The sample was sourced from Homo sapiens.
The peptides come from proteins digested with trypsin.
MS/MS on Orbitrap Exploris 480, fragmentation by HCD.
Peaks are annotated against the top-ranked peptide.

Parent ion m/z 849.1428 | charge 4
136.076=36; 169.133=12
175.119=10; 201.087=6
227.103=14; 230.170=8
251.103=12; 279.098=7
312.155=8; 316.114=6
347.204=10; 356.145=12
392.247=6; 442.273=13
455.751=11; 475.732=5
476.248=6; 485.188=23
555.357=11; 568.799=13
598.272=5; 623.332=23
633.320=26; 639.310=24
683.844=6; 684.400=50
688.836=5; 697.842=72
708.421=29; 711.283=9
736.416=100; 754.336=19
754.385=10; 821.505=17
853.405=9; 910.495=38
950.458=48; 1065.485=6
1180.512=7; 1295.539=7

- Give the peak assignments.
  b9^2 at 697.84 | b3 at 684.40 | y8 at 950.46 | b5 at 910.50 | imm. Y at 136.08 | b8^2 at 633.32 | y5 at 639.31 | internal-EPEE at 485.19 | y6 at 754.34 | internal-EP at 227.10 | b7^2 at 568.80 | b1 at 442.27 | internal-EPE at 356.15 | internal-DY-28 at 251.10 | b5^2 at 455.75 | b2 at 555.36 | y1 at 175.12 | b10^2 at 754.39 | y3 at 347.20 | internal-PEPEEE at 711.28 | y7 at 853.41 | internal-DPV at 312.16 | internal-DY at 279.10 | y11 at 1295.54 | y10 at 1180.51 | internal-AE at 201.09 | internal-AED at 316.11 | y9 at 1065.49 | y4 at 476.25 | internal-PEEEI at 598.27 | y8^2 at 475.73 | b9-18^2 at 688.84

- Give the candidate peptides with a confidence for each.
  [TMTpro]-HLEPEPEEEIIAEDYDDDPVDYEATR [99%]

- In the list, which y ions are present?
  y1, y3, y4, y5, y6, y7, y8, y9, y10 and y11.

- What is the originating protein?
  Polyglutamine-binding protein 1 (PQBP1, O60828), residues 19 to 44.

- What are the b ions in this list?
  b1, b2, b3, b5, b7, b8, b9 and b10.

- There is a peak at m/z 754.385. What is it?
  m/z 754.385 represents b10^2, namely the first 10 residues (HLEPEPEEEI), charge 2+.